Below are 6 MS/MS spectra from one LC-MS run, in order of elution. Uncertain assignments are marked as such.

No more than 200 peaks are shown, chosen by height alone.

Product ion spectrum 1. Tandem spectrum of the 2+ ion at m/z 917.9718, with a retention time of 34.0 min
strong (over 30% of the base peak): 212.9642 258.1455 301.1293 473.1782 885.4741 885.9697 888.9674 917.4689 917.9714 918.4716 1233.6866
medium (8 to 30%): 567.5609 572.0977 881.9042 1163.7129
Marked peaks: 1233.6866 (y12), 301.1293 (b2 +HY), 473.1782 (b4 +GD), 258.1455 (y2-NH3), 885.4741 (precursor-CH4SO++), 917.4689 (precursor++), 885.9697 (precursor-CH4SO++ M+1), 917.9714 (precursor++ M+1), 918.4716 (precursor++ M+2)
Possible peptides: {"HYGDKPVGM[+15.9949]GGAFIIQK selected as M+1": "60%"}

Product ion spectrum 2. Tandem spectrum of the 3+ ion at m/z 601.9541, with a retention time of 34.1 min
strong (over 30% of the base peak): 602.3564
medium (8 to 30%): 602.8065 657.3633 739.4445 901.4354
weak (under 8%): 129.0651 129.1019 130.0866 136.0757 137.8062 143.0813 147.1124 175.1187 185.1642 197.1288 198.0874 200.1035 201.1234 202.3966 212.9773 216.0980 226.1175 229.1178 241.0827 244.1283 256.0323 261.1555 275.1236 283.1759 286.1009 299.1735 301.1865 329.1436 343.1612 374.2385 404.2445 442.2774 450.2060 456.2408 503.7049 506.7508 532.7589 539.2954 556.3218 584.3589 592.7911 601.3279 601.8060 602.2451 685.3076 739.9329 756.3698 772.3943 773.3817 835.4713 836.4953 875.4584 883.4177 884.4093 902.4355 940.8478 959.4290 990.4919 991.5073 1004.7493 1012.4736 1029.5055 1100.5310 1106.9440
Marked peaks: 175.1187 (y1 +R), 442.2774 (y4 +GPL), 556.3218 (y5 +N), 657.3633 (y6 +T), 772.3943 (y7 +D), 901.4354 (y8 +E), 1029.5055 (y9 +Q), 1100.5310 (y10 +A), 129.0651 (b2 +AG), 216.0980 (b3 +S), 539.2954 (y5-NH3), 883.4177 (y8-H2O), 1012.4736 (y9-NH3), 198.0874 (b3-H2O), 685.3076 (b8-H2O), 884.4093 (b10-H2O), 329.1436 (AQE internal), 902.4355 (y8 M+1)
Possible peptides: {"AGSLSSEAAQEDTNGPLR selected as M+1": "99%"}
Molecular formula: C72H119N23O31; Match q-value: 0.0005; Order not shown by the fragments: A1-G2, L4-A8, G15-L17

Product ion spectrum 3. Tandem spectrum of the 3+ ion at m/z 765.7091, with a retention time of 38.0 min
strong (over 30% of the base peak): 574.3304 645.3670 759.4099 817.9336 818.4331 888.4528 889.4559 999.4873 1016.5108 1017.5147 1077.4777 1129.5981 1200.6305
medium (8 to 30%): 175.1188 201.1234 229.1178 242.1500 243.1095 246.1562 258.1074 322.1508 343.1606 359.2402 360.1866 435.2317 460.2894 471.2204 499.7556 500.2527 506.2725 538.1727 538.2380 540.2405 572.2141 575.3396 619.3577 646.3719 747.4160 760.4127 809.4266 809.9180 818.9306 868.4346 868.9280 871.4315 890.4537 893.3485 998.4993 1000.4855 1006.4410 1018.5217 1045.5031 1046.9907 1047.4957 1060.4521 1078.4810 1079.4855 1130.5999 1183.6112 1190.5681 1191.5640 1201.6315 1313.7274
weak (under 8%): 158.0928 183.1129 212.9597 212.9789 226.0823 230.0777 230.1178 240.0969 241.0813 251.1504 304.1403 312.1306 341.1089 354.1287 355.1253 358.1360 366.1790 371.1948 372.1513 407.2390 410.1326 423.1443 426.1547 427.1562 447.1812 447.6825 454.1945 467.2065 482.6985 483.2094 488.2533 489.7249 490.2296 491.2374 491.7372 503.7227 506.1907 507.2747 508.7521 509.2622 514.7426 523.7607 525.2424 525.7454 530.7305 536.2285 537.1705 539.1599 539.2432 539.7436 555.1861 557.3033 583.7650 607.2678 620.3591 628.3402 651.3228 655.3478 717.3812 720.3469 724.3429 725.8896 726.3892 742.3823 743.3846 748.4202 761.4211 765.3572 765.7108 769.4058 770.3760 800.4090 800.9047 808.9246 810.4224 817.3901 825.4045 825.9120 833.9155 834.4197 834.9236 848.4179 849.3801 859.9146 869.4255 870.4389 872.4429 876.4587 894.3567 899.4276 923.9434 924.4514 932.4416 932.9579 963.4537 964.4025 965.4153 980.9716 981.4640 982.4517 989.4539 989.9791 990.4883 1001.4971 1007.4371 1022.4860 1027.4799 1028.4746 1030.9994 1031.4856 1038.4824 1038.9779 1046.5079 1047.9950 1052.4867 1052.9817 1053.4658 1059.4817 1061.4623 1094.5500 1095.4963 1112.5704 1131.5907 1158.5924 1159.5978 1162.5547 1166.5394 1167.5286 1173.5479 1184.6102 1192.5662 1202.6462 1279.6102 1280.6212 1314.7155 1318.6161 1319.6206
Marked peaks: 175.1188 (y1 +R), 246.1562 (y2 +A), 359.2402 (y3 +L), 460.2894 (y4 +T), 574.3304 (y5 +N), 645.3670 (y6 +A), 759.4099 (y7 +N), 888.4528 (y8 +E), 1016.5108 (y9 +Q), 1129.5981 (y10 +I), 1200.6305 (y11 +A), 1313.7274 (y12 +L), 725.8896 (y13++ +H), 769.4058 (y14++ +S), 229.1178 (b2 +ID), 343.1606 (b3 +N), 471.2204 (b4 +Q), 1095.4963 (b9), 583.7650 (b10++ +A), 1279.6102 (b11 +I), 158.0928 (y1-NH3), 557.3033 (y5-NH3), 628.3402 (y6-NH3), 742.3823 (y7-NH3), 870.4389 (y8-H2O), 871.4315 (y8-NH3), 998.4993 (y9-H2O), 999.4873 (y9-NH3), 499.7556 (y9-H2O++), 1112.5704 (y10-NH3), 1183.6112 (y11-NH3), 717.3812 (y13-NH3++), 454.1945 (b4-NH3), 964.4025 (b8-H2O), 482.6985 (b8-H2O++), 1077.4777 (b9-H2O), 1052.4867 (b19-NH3++), 201.1234 (a2), 765.7108 (precursor+++), 230.0777 (DN internal), 240.0969 (QE-H2O internal), 242.1500 (IQ internal), 243.1095 (NQ internal), 251.1504 (HL internal), 258.1074 (QE internal), 358.1360 (DNQ internal), 371.1948 (IQE internal), 372.1513 (QEN internal), 500.2527 (y9-H2O++ M+1), 646.3719 (y6 M+1), 726.3892 (y13++ M+1), 743.3846 (y7-NH3 M+1), 760.4127 (y7 M+1), 761.4211 (y7 M+2), 889.4559 (y8 M+1), 890.4537 (y8 M+2), 1000.4855 (y9-NH3 M+1), 1001.4971 (y9-NH3 M+2), 1017.5147 (y9 M+1), 1018.5217 (y9 M+2), 1052.9817 (b19-NH3++ M+1), 1078.4810 (b9-H2O M+1), 1079.4855 (b9-H2O M+2), 1130.5999 (y10 M+1), 1184.6102 (y11-NH3 M+1), 1201.6315 (y11 M+1), 1280.6212 (b11 M+1)
Possible peptides: {"IDNQC[+71.0371]P[+15.9949]SHLAIQENANTLAR": "50%", "IDNQC[+71.0371]PSH[+15.9949]LAIQENANTLAR": "5%"}
The site of the modification is ambiguous.

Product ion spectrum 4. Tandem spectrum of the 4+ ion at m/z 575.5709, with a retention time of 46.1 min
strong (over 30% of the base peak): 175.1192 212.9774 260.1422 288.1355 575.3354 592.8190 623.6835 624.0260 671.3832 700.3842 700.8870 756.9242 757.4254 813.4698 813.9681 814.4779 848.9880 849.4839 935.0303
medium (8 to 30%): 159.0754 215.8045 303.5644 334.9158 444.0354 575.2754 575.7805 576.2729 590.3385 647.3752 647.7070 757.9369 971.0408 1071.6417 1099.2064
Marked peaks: 175.1192 (y1 +R), 592.8190 (y10++), 700.3842 (y12++ +SK), 756.9242 (y13++ +L), 813.4698 (y14++ +I), 848.9880 (y15++ +A), 935.0303 (y17++ +TA), 623.6835 (y17+++), 647.3752 (y18+++ +A), 288.1355 (b2 +LC[+71.0371]), 260.1422 (a2), 647.7070 (y18+++ M+1), 700.8870 (y12++ M+1), 757.4254 (y13++ M+1), 813.9681 (y14++ M+1), 849.4839 (y15++ M+1)
Possible peptides: {"LC[+71.0371]AATAAILSKPEDRVNVTVR selected as M+1": "90%"}
Molecular formula: C98H172N30O31S; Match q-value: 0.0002; Order not shown by the fragments: L1-C2, T5-A6, S10-K11, P12-V20

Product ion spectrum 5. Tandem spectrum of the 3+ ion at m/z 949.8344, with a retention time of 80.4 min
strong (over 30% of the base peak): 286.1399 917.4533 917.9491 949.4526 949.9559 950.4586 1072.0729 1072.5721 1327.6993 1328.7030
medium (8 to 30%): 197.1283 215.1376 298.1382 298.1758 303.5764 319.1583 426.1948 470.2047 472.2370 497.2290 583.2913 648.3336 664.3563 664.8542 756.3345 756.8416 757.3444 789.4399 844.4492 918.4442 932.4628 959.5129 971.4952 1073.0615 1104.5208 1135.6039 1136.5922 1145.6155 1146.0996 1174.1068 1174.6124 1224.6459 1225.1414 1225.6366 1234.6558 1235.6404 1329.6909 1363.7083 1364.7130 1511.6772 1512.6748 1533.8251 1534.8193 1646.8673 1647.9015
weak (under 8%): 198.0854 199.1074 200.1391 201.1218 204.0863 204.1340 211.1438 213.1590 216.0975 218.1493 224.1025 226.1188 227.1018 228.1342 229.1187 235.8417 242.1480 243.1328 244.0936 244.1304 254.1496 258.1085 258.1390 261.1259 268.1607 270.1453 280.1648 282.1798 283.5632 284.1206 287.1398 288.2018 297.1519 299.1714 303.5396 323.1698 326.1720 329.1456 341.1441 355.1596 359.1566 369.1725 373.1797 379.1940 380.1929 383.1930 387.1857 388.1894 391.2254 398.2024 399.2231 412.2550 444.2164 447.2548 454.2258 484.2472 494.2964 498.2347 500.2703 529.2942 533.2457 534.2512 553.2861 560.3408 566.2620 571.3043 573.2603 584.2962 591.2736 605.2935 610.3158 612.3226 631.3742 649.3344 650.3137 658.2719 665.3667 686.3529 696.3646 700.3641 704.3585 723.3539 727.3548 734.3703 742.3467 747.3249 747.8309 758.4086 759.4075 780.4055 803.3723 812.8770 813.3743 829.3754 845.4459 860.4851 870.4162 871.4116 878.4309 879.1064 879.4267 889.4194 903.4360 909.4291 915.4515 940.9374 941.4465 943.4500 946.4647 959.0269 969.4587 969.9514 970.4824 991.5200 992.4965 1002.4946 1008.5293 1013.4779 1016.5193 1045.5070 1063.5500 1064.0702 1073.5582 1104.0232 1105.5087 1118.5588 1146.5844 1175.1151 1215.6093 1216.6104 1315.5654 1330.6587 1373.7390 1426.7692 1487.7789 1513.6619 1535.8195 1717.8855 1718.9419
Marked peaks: 204.1340 (y2 +GK), 319.1583 (y3 +D), 447.2548 (y4 +K), 560.3408 (y5 +L), 631.3742 (y6 +A), 789.4399 (y8 +GT), 860.4851 (y9 +A), 1135.6039 (y11 +FQ), 1234.6558 (y12 +V), 1363.7083 (y13 +E), 1533.8251 (y15 +GL), 959.0269 (y19++), 1072.0729 (y21++ +PE), 1145.6155 (y22++ +F), 1174.1068 (y23++ +G), 1224.6459 (y24++ +T), 286.1399 (b3 +GVE), 399.2231 (b4 +I), 500.2703 (b5 +T), 704.3585 (b7 +GF), 971.4952 (y10-NH3), 758.4086 (y15-H2O++), 1063.5500 (y21-NH3++), 1136.5922 (y22-H2O++), 686.3529 (b7-H2O), 258.1390 (a3), 242.1480 (ALG internal), 298.1382 (PEA internal), 329.1456 (EAQ internal), 426.1948 (PEAQ internal), 610.3158 (PEAQAL internal), 1072.5721 (y21++ M+1), 1174.6124 (y23++ M+1), 1175.1151 (y23++ M+2), 1225.1414 (y24++ M+1), 1225.6366 (y24++ M+2), 1364.7130 (y13 M+1), 1534.8193 (y15 M+1), 1535.8195 (y15 M+2)
Possible peptides: {"GVEITGFPEAQALGLEVFQAGTALKDGK selected as M+1": "99%"}
Molecular formula: C128H204N32O41; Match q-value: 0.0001; Order not shown by the fragments: G1-E3, P8-E9, A10-L13, G14-L15, F18-Q19, G21-T22, G27-K28

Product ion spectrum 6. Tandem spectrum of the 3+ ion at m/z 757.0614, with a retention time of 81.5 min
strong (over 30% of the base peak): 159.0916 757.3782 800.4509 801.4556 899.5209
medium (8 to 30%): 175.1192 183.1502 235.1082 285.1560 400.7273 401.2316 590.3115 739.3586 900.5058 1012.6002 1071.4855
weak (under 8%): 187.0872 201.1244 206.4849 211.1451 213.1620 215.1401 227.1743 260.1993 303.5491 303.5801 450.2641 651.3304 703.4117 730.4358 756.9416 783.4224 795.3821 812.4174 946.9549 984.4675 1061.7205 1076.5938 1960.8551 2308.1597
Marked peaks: 590.3115 (y5), 703.4117 (y6 +L), 800.4509 (y7 +P), 400.7273 (y7++), 899.5209 (y8 +V), 450.2641 (y8++), 1012.6002 (y9 +I), 285.1560 (b3 +VAN), 812.4174 (b8), 984.4675 (b10 +GD), 1071.4855 (b11 +S), 783.4224 (y7-NH3), 795.3821 (b8-NH3), 183.1502 (PL-CO internal), 211.1451 (PL internal), 213.1620 (IV internal), 215.1401 (LT internal), 159.0916 (imm(W)), 401.2316 (y7++ M+1), 801.4556 (y7 M+1)
Possible peptides: {"VANLN[+0.9840]GELGDSWIVPLDNLTK": "80%"}

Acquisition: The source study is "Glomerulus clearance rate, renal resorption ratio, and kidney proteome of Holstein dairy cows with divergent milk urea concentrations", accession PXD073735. The analysed material came from Bos taurus. Recorded for this sample: strain: German Holstein; material: kidney cortex and medulla; medium: total mixed ration, 15% crude protein. Proteolysis was carried out with trypsin. Note that the instrument was Q Exactive HF.